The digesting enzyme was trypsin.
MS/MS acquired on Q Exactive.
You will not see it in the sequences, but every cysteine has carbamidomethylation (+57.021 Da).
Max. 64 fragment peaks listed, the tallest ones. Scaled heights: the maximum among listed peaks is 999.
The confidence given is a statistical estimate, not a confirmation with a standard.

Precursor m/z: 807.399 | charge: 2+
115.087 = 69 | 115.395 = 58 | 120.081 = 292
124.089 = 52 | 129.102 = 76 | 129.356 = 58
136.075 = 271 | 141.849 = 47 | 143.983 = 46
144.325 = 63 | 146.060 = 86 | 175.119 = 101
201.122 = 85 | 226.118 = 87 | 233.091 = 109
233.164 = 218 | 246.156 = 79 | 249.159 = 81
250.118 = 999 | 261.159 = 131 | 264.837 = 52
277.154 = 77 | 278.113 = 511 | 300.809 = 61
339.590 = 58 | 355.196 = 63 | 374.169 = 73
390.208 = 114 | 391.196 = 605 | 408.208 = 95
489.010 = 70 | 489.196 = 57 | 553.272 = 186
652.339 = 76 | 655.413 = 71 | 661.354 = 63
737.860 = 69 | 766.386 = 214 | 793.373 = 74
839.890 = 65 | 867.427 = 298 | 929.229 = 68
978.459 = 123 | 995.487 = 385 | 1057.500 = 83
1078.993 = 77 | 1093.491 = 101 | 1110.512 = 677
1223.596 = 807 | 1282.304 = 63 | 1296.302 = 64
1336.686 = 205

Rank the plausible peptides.
1. NYILDQTNVYGSAR | 0.99

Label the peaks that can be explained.
136.075 -> immonium Y | 175.119 -> y1 | 246.156 -> y2 | 249.159 -> internal YI-28 | 250.118 -> a2 | 277.154 -> internal YI | 278.113 -> b2 | 374.169 -> b3-17 | 390.208 -> y4 | 391.196 -> b3 | 553.272 -> y5 | 652.339 -> y6 | 766.386 -> y7 | 867.427 -> y8 | 978.459 -> y9-17 | 995.487 -> y9 | 1093.491 -> y10-17 | 1110.512 -> y10 | 1223.596 -> y11 | 1336.686 -> y12